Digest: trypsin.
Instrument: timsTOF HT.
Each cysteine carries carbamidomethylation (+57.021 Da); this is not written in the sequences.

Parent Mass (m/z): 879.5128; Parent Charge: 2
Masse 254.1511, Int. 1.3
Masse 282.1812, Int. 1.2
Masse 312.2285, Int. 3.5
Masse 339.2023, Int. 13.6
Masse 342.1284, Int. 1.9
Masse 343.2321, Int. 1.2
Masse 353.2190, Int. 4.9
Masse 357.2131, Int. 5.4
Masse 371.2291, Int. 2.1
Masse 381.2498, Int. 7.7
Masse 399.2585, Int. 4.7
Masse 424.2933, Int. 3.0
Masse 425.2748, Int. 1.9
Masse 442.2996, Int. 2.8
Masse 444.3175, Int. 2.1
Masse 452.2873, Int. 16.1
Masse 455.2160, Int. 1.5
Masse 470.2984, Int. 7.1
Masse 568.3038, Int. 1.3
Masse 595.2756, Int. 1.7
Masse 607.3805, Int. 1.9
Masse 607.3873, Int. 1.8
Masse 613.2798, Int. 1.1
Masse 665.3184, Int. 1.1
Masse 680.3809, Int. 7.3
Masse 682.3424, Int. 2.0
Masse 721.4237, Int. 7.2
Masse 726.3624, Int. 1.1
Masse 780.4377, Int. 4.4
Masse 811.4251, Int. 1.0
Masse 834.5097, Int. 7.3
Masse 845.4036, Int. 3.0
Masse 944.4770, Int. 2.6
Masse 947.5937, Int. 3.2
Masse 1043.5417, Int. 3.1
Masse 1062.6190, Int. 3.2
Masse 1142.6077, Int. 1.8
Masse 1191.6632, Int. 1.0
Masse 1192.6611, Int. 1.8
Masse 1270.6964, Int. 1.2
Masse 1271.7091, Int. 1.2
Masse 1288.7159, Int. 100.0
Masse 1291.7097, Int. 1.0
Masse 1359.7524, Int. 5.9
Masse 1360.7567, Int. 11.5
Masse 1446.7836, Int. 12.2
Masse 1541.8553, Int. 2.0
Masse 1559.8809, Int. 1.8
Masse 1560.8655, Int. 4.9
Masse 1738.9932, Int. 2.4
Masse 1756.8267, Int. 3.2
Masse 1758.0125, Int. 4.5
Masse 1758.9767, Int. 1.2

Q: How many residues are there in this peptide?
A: Length: 16 residues.

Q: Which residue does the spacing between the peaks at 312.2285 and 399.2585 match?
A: The step is 87.0300; serine (S) has residue mass 87.0320 and matches it.

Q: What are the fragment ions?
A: 444.32 -> y4; 607.38 -> y5; 721.42 -> y6; 834.51 -> y7; 947.59 -> y8; 1062.62 -> y9; 1191.66 -> y10; 1288.72 -> y11; 1359.75 -> y12; 680.38 -> y12²⁺; 1446.78 -> y13; 1559.88 -> y14; 780.44 -> y14²⁺; 312.23 -> b3; 399.26 -> b4; 470.30 -> b5; 811.43 -> b8; 1270.70 -> y11-H2O; 1541.86 -> y14-H2O; 381.25 -> b4-H2O; 452.29 -> b5-H2O; 442.30 -> a5; 1758.01 -> precursor; 342.13 -> int(PQ(+0.98)D); 371.23 -> int(VISA); 455.22 -> int(PQ(+0.98)DI); 682.34 -> int(PQ(+0.98)DIIN); 1271.71 -> y11-H2O 13C

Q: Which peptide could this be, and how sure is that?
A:
1) VVISAPQ(+0.98)DIINYVVVK, near certain, 99%

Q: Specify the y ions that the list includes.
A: y4, y5, y6, y7, y8, y9, y10, y11, y12, y13 and y14.

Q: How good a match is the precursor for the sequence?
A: m/z (calc) = 879.5060; error = +7.7 ppm.

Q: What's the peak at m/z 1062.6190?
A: Peak at m/z 1062.6190, assigned y9: the last 9 residues (DIINYVVVK), charge 1+.